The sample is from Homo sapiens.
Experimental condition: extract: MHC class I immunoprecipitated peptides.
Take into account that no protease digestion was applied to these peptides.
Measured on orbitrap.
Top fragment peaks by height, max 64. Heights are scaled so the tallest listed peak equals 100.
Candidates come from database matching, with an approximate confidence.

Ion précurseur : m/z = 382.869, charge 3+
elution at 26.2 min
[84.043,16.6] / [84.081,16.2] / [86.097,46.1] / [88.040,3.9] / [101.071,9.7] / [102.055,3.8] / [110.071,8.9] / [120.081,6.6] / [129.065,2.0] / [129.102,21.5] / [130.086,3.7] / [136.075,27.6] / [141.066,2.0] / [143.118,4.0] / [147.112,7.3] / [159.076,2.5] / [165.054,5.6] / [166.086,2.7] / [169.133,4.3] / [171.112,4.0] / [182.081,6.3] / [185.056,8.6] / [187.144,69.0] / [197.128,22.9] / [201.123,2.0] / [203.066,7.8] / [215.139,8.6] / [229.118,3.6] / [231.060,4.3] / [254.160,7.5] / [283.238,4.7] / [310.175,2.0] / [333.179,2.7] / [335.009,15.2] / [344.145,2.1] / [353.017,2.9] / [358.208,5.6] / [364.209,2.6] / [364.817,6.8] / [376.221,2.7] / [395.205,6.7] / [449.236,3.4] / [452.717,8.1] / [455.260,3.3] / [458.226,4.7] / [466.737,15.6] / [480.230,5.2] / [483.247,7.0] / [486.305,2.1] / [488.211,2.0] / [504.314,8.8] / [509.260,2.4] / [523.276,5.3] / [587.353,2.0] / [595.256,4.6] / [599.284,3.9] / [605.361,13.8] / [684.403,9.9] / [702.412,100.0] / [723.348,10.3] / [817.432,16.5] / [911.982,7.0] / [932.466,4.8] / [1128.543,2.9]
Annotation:
702.412 y6
187.144 a2
86.097 imm L/I
197.128 b2-H2O
129.102 y1-H2O
84.043 imm Q-NH3
817.432 y7
84.081 imm K-NH3
466.737 y8++
605.361 y5
684.403 y6-H2O
101.071 imm Q
504.314 y4
215.139 b2
203.066 internal-DD-CO
147.112 y1
358.208 y3-H2O
523.276 y9++
932.466 y8
458.226 y8-NH3++
231.060 internal-DD
88.040 imm D
130.086 y1-NH3
229.118 internal-ID
455.260 internal-PTKQ
376.221 y3
344.145 internal-IDD
486.305 y4-H2O
201.123 internal-ID-CO
587.353 y5-H2O
Interpretation: TIDDPTKQTK, probability 0.90
PTMs: none
Molecular formula: C48H83N13O19
Monoisotopic mass: 1145.5928 Da
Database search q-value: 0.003
Precursor neutral mass: 1145.585 Da
Residues whose order the peaks leave open: Q8-T9